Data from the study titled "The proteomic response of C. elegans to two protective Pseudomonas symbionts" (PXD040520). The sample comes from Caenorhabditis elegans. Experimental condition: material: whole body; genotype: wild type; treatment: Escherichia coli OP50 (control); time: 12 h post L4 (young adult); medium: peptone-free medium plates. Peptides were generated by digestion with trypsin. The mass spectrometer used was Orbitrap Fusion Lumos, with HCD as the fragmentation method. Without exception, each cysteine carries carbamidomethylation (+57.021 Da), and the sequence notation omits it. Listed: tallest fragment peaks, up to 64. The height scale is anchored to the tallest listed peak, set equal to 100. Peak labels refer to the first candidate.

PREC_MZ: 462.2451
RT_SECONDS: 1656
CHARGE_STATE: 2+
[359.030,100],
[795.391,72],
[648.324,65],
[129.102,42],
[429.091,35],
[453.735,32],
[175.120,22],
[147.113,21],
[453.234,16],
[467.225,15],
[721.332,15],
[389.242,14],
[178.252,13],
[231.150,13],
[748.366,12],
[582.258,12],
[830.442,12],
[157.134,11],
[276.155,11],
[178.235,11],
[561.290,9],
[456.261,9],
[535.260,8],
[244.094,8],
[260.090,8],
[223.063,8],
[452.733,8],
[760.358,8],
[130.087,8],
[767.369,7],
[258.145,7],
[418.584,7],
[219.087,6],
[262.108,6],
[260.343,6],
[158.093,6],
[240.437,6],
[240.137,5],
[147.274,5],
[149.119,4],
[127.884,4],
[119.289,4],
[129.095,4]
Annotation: [(129.102, "y1-18"), (130.087, "y1-17"), (147.113, "y1"), (258.145, "y2-18"), (260.090, "SGD internal"), (276.155, "y2"), (389.242, "y3"), (453.234, "precursor-18^2"), (453.735, "precursor-17^2"), (535.260, "b5"), (561.290, "y5"), (648.324, "b6"), (760.358, "b7-17"), (795.391, "y7")]
Top hit: KFSGDLEK
Confidence in the match: very strong
Next best: -
Modified residues: none; Calculated mass: 922.4760 Da; Precursor error: -0.4 ppm; Matched intensity: 46%; Cleavages seen: 5 of 7; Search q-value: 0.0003; Neutral mass: 922.476 Da; Residues the ladder does not order: F2-S3, G4-D5